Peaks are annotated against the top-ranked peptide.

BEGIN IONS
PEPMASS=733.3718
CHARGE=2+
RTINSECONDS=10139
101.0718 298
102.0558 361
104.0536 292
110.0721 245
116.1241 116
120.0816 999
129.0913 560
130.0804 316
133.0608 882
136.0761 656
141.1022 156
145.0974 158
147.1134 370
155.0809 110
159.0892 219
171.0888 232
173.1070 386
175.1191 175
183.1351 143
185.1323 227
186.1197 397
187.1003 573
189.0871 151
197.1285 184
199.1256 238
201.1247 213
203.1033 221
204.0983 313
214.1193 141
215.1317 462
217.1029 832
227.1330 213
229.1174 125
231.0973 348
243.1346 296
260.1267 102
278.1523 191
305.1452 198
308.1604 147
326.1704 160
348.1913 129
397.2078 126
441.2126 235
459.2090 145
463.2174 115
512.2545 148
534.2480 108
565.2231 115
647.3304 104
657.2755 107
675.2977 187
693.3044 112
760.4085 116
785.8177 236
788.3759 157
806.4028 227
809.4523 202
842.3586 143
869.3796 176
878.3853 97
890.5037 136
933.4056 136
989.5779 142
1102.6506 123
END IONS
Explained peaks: 133.0608 -> y1; 204.0983 -> y2; 305.1452 -> y3; 231.0973 -> b2; 459.2090 -> b4; 693.3044 -> b6; 806.4028 -> b7; 326.1704 -> b3-H2O; 675.2977 -> b6-H2O; 788.3759 -> b7-H2O; 203.1033 -> a2; 348.1913 -> int SFL; 463.2174 -> int LDSF; 102.0558 -> imm. E; 120.0816 -> imm. F
Possible sequences:
* TELDSFLIEITAN [99%]
PTMs: none; Elemental formula: C65H104N14O24; Mass error: -3.9 ppm; Share of listed intensity explained: 29%; Backbone bonds with an ion: 7 of 12; Protein match: 6-phosphogluconate dehydrogenase, decarboxylating (PGD, P52209); Position in protein: 226-238; Species: Homo sapiens; Precursor neutral mass: 1464.729 Da; Cleavage: one end was not made by the enzyme; Order not fixed by the main ion series: T1-E2, L3-D4, S5-F6, I8-I10

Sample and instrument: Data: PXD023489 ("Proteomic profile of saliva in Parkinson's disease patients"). Organism(s): Homo sapiens. Proteins were cut into peptides with trypsin. Instrument = Q Exactive.